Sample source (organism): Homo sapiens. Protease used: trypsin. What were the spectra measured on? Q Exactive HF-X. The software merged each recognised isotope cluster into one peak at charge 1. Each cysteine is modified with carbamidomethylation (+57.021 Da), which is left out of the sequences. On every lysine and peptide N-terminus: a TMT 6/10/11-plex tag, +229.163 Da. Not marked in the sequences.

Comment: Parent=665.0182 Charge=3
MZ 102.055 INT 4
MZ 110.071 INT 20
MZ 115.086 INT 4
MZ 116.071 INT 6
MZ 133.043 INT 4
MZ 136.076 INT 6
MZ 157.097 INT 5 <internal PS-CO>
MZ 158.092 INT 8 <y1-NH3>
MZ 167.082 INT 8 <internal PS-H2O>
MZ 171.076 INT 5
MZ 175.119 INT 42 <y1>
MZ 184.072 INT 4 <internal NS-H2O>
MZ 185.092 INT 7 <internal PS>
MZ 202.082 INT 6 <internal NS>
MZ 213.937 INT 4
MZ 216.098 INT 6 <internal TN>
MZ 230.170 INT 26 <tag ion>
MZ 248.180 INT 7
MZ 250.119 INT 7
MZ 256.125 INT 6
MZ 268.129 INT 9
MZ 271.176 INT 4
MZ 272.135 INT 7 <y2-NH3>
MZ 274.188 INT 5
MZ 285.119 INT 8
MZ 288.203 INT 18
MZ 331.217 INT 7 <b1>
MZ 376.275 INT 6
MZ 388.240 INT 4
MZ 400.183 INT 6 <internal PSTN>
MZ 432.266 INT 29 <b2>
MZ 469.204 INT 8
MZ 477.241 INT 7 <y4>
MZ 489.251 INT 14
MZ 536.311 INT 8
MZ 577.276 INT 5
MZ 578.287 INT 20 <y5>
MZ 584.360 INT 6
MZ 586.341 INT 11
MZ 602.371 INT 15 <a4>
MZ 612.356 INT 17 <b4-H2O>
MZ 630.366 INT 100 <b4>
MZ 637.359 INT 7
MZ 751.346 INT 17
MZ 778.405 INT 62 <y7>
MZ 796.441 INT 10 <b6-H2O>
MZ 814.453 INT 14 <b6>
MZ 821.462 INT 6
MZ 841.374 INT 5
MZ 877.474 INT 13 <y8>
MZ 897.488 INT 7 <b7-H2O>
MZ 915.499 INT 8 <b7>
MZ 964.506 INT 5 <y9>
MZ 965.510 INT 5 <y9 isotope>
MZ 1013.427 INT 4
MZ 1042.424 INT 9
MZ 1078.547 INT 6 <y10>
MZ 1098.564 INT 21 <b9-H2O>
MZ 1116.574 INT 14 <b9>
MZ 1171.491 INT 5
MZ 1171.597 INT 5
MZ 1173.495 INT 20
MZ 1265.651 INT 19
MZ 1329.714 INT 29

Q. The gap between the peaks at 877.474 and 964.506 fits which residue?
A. Peak-to-peak difference 87.032; matches serine (S), residue mass 87.032.

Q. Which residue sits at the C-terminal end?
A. It is arginine (R).

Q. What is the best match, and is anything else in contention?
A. {"TTPTPSTNSVLSTSTNR": "almost certain"}